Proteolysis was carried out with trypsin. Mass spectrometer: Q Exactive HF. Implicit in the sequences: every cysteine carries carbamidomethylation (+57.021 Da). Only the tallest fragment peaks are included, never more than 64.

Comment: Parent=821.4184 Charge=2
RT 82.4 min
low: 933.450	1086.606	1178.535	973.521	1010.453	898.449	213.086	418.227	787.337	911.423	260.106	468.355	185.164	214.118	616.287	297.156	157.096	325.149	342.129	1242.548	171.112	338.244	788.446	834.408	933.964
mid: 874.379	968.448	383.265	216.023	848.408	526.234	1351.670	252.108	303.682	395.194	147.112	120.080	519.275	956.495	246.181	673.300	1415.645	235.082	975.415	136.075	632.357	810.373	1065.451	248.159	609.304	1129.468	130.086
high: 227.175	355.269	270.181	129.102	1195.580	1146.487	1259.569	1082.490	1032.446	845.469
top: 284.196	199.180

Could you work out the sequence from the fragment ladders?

Precursor m/z = 821.4184, charge = 2+, neutral mass = 1640.822 Da.

The y series goes from the C-terminus, and its starting value is water plus a proton (19.018):
y1 147.112: +128.094 = K
y2 248.159: +101.047 = T
y3 395.194: +147.035 = M(+15.99)
y4 526.234: +131.040 = M
y5 673.300: +147.066 = F
y6 787.337: +114.037 = N
y7 874.379: +87.042 = S
y8 975.415: +101.036 = T
y9 1032.446: +57.031 = G
y10 1146.487: +114.041 = N
y11 1259.569: +113.082 = L/I
y13 1415.645: +156.076 = a gap, perhaps G + V
Subtracting the last y ion from MH+: 226.18 = perhaps L/I + L/I

b ladder as read from the N-terminus, with a proton (1.007) as the base:
b2 227.175: +226.168 = perhaps L/I + L/I
b3 284.196: +57.021 = G
b4 383.265: +99.069 = V

Result: [226.168 Da]GVLNGTSNFMM(+15.99)TK, incomplete where a mass is shown. L = Leu or Ile.

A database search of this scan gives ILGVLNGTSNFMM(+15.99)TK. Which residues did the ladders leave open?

- IL: calculated 226.168, observed 226.168
The whole peptide comes to 1640.827 Da, against 1640.822 measured.

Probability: 0.95
Marked peaks: 120.080 -> Imm-F, 129.102 -> y1-H2O, 130.086 -> y1-NH3, 147.112 -> y1, 157.096 -> GV internal, 171.112 -> LG internal, 199.180 -> a2, 227.175 -> b2, 248.159 -> y2, 270.181 -> LGV internal, 284.196 -> b3, 355.269 -> a4, 383.265 -> b4, 395.194 -> y3, 526.234 -> y4, 609.304 -> y5-CH4SO, 673.300 -> y5, 787.337 -> y6, 810.373 -> y7-CH4SO, 874.379 -> y7, 911.423 -> y8-CH4SO, 968.448 -> y9-CH4SO, 975.415 -> y8, 1032.446 -> y9, 1082.490 -> y10-CH4SO, 1129.468 -> y10-NH3, 1146.487 -> y10, 1195.580 -> y11-CH4SO, 1242.548 -> y11-NH3, 1259.569 -> y11, 1351.670 -> y13-CH4SO, 1415.645 -> y13